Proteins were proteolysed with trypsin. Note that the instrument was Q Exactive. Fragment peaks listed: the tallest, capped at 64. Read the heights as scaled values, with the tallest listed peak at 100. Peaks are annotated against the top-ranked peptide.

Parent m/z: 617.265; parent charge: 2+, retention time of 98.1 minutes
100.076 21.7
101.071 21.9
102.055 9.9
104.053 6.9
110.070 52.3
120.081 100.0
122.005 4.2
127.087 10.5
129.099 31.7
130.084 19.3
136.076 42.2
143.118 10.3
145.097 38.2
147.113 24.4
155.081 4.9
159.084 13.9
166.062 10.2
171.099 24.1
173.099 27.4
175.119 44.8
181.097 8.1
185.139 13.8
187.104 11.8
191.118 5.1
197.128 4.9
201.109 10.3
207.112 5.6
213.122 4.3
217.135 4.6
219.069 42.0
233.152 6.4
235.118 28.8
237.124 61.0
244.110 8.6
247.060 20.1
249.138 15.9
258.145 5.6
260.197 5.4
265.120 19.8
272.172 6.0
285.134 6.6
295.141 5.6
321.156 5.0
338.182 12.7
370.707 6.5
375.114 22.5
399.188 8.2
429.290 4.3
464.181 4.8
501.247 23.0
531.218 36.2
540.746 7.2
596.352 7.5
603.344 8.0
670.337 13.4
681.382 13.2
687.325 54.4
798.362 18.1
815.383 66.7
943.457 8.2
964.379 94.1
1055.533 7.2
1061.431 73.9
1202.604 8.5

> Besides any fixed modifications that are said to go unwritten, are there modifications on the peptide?
Yes, report methylthio (MMTS) blocking on C4.

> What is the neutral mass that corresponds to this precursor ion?
Taking the proton mass 1.00728 off the m/z and then multiplying by 2 gives 1232.515 Da.

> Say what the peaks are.
175.119 y1, 338.182 y2, 501.247 y3, 687.325 y4, 815.383 y5, 964.379 y6, 1061.431 y7, 531.218 y7(2+), 321.156 y2-NH3, 798.362 y5-NH3, 155.081 b2-H2O, 145.097 a2, 375.114 int(PC(mmts)Q), 101.071 Q immonium, 136.076 Y immonium

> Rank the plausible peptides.
ATPC(mmts)QWYYR
Certainty: 99%

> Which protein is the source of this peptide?
Cytochrome c oxidase subunit 6B1 (LOC121108888, A0A8V0X6I3), residues 144 to 152.

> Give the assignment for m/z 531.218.
The signal at m/z 531.218 corresponds to y7(2+), namely the last 7 residues (PCQWYYR), charge 2+.